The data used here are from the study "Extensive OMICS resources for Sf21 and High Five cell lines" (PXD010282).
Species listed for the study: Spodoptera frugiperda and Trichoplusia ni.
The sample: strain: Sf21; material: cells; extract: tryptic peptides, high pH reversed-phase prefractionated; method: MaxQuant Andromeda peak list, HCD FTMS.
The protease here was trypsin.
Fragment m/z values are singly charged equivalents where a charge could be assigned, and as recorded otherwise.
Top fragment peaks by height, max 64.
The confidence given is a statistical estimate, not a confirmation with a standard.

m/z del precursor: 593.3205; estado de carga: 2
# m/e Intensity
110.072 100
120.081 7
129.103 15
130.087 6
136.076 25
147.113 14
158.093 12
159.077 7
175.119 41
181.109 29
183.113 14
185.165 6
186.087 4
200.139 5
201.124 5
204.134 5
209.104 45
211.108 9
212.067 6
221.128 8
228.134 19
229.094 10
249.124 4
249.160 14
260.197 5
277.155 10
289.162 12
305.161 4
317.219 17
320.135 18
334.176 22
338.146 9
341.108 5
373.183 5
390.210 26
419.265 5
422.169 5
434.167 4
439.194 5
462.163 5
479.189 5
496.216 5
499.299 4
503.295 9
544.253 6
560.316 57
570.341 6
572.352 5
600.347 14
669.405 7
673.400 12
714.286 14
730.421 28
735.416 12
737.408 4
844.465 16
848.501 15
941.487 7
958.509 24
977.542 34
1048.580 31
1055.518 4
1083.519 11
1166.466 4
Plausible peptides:
* LNNNGLGITGGR (0.99)
Modified residues: none
Chemical formula: C48H84N18O17
Bond coverage: 9 of 11
Stretches of unproven order: L1-N2
What each peak is: 158.093 is y1-NH3 | 175.119 is y1 | 200.139 is a2 | 211.108 is b2-NH3 | 228.134 is b2 | 289.162 is y3 | 373.183 is y4-NH3 | 390.210 is y4 | 439.194 is b4-NH3 | 496.216 is b5-NH3 | 503.295 is y5 | 560.316 is y6 | 673.400 is y7 | 730.421 is y8 | 844.465 is y9 | 941.487 is y10-NH3 | 958.509 is y10 | 1055.518 is y11-NH3